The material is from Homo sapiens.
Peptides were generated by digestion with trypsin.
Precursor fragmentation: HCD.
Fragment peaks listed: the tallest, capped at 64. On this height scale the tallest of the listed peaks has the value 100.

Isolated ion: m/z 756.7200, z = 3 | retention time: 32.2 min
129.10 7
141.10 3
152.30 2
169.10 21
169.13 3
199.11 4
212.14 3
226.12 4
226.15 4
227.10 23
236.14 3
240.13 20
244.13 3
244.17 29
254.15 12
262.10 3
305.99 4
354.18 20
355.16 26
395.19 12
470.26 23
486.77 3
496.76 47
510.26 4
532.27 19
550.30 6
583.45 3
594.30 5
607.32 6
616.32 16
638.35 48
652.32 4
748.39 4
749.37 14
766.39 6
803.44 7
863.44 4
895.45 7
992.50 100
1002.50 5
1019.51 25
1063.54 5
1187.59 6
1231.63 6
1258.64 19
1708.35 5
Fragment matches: 129.10 y1-H2O; 141.10 internal-PA-CO; 169.10 internal-PA; 199.11 internal-EP-CO; 226.12 internal-PQ; 226.15 y2-H2O; 227.10 internal-EP; 240.13 b4-H2O²⁺; 244.17 y2; 254.15 b2-H2O; 354.18 internal-PQQ; 355.16 internal-PEQ; 395.19 internal-PAPE; 470.26 y4; 496.76 y9²⁺; 510.26 b9-H2O²⁺; 532.27 y10²⁺; 550.30 internal-PQQPV; 594.30 b11-H2O²⁺; 607.32 b5-H2O; 616.32 y12²⁺; 638.35 y6; 748.39 y7-H2O; 749.37 y7-NH3; 803.44 b7-H2O; 895.45 y8; 992.50 y9; 1019.51 b9-H2O; 1063.54 y10; 1187.59 b11-H2O; 1231.63 y12; 1258.64 b12-H2O
Assignment: (ac)-TKPQQPVSEPAAPEQPAPEPK
Assignment confidence: probable, 90%
Modifications: acetylation on the N-terminus
Chemical formula: C100H158N26O34
Theoretical neutral mass: 2267.1434 Da
Bonds covered: 7 of 20
Protein match: Rabphilin-3A (RPH3A, Q9Y2J0)
Precursor neutral mass: 2267.138 Da